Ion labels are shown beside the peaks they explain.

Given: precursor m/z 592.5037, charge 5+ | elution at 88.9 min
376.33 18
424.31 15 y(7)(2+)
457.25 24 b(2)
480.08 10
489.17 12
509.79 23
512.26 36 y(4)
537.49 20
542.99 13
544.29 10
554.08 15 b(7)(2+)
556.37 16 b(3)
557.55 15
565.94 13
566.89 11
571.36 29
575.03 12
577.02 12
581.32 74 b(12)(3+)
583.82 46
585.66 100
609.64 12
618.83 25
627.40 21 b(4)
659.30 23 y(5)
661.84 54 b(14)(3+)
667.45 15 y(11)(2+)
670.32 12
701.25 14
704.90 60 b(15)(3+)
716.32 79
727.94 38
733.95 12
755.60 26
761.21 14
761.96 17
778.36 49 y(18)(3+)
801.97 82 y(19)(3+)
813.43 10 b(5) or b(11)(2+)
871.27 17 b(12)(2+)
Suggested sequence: [+229.1629]-QVVAWHRPYC[+57.0215]VDLEESTFSHLR - almost certain, 99%
Modified residues: a TMT 6/10/11-plex tag on the N-terminus and carbamidomethylation on C10; Taxon: Mus musculus; Neutral mass: 2957.482 Da; Order not fixed by the main ion series: Q1-V2, W5-R7, P8-V11, L13-E14, S16-T17, S19-R22

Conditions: The sample material stems from Mus musculus. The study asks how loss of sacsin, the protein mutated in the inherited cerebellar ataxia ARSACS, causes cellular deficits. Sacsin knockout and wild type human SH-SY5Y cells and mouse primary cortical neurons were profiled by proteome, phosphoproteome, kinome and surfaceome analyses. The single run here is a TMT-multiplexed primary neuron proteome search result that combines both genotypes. Cleaved with trypsin. MS/MS fragmentation: CID. Fragment tolerance: 0.5 m/z.